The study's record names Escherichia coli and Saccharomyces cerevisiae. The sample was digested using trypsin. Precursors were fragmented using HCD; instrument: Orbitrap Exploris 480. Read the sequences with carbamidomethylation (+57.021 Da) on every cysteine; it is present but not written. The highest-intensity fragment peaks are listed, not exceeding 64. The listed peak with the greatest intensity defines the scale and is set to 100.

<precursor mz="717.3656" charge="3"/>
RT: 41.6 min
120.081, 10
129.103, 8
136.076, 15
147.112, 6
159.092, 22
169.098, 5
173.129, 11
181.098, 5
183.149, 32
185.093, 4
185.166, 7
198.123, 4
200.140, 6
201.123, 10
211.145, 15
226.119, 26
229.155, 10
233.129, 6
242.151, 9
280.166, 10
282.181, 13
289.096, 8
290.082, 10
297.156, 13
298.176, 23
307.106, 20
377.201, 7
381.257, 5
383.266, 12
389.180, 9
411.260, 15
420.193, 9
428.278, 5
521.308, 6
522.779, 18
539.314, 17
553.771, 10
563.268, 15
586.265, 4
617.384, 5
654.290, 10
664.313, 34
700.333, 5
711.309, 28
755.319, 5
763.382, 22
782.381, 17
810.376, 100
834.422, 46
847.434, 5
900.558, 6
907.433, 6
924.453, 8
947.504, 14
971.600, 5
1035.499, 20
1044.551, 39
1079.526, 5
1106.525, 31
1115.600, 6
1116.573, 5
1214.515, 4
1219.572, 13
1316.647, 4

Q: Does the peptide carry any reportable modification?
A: Yes. Present: cyclisation to pyroglutamate on the N-terminus.

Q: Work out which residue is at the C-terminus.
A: K = lysine.

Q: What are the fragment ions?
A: 129.103 (y1-H2O) | 136.076 (Imm-Y) | 147.112 (y1) | 169.098 (AP internal) | 173.129 (VT-CO internal) | 183.149 (PL-CO internal) | 198.123 (PQ-CO internal) | 201.123 (VT internal) | 211.145 (PL internal) | 226.119 (PQ internal) | 282.181 (APL internal) | 297.156 (PQA internal) | 377.201 (y3) | 522.779 (y10++) | 539.314 (PLAVTG internal) | 553.771 (b10++) | 563.268 (y5) | 654.290 (b5) | 664.313 (y6) | 711.309 (b6) | 763.382 (y7) | 782.381 (a7) | 810.376 (b7) | 834.422 (y8) | 907.433 (b8) | 947.504 (y9) | 1035.499 (b9) | 1044.551 (y10) | 1106.525 (b10) | 1115.600 (y11) | 1316.647 (b12)

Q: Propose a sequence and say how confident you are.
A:
* [Gln->pyro-Glu]-QIYEHGVPQAPLAVTGETEK, 99%

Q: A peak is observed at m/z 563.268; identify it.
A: The peak at m/z 563.268 comes from y5, that is, the last 5 residues (GETEK), charge 1+.

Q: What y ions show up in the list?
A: y1, y3, y5, y6, y7, y8, y9, y10 and y11.

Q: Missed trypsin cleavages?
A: Count: 0.